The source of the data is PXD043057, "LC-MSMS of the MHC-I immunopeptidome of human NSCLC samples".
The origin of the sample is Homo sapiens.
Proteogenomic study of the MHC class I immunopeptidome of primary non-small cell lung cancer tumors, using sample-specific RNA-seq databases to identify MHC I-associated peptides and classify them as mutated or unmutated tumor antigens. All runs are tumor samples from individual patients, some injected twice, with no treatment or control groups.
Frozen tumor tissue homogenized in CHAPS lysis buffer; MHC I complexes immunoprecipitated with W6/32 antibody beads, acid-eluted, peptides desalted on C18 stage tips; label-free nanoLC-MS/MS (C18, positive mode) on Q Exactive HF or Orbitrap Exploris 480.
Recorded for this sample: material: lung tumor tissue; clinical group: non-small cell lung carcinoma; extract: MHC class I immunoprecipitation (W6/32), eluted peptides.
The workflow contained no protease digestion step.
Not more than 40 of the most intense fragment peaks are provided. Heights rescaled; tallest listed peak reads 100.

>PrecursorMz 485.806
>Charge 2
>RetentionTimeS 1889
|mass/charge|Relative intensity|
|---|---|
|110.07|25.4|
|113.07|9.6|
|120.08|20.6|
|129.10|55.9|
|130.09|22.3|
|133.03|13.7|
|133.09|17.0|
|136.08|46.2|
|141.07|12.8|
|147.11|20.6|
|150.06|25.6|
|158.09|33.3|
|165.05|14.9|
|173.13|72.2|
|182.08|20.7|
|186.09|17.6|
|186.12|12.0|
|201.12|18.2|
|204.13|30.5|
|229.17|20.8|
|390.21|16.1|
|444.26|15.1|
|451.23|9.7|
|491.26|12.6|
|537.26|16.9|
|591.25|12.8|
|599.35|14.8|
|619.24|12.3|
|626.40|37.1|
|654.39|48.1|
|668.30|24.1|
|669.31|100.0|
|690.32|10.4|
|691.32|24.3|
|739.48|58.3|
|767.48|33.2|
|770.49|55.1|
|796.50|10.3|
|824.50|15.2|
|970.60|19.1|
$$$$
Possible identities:
1. RSLSPIIGK, 95%
Chemical formula: C43H79N13O12 | Monoisotopic mass: 969.5971 Da | Matched intensity: 36% | Cleavages seen: 4 of 8 | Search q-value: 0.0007 | Protein: Band 4.1-like protein 1 (EPB41L1, Q9H4G0) | Location: 781-789 | Taxon: Homo sapiens | Neutral mass: 969.597 Da | Residues the ladder does not order: R1-S4, P5-I6
Assignments: 129.10 = y1-H2O+ | 130.09 = y1-NH3+ | 147.11 = y1+ | 186.12 = y2-H2O+ | 204.13 = y2+ | 444.26 = b4+ | 626.40 = a6+ | 654.39 = b6+ | 739.48 = a7+ | 767.48 = b7+ | 796.50 = a8+ | 824.50 = b8+ | 970.60 = precursor+